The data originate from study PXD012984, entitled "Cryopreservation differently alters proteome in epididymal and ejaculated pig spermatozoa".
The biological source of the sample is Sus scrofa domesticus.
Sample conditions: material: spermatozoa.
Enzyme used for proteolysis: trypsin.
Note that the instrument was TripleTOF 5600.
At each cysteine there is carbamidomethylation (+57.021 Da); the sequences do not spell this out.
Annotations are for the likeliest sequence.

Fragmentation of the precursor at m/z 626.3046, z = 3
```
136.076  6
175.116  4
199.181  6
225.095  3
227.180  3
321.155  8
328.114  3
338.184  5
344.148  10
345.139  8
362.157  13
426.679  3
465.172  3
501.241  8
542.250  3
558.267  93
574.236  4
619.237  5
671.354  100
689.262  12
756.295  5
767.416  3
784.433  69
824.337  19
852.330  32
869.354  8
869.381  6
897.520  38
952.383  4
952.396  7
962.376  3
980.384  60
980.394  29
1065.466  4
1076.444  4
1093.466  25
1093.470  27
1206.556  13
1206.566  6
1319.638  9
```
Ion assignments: 175.116 (y1 +R); 338.184 (y2 +Y); 501.241 (y3 +Y); 558.267 (y4 +G); 671.354 (y5 +L); 784.433 (y6 +L); 897.520 (y7 +I); 225.095 (b2 +SH); 362.157 (b3 +H); 574.236 (b5 +PD); 689.262 (b6 +D); 345.139 (b6++); 852.330 (b7 +Y); 980.384 (b8 +Q); 1093.470 (b9 +I); 1206.556 (b10 +L); 1319.638 (b11 +L); 321.155 (y2-NH3); 767.416 (y6-NH3); 344.148 (b3-H2O); 962.376 (b8-H2O); 1076.444 (b9-NH3); 824.337 (a7); 952.396 (a8); 328.114 (internal-PDD); 465.172 (internal-HPDD); 619.237 (internal-PDDYQ); 136.076 (Y immonium)
Peptide candidates:
1. SHHPDDYQILLGYYR | secure, 99%
Mods: none; Theoretical neutral mass: 1875.8904 Da; Mass error: +0.8 ppm; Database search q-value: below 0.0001; Order not fixed by the main ion series: S1-H2, P4-D5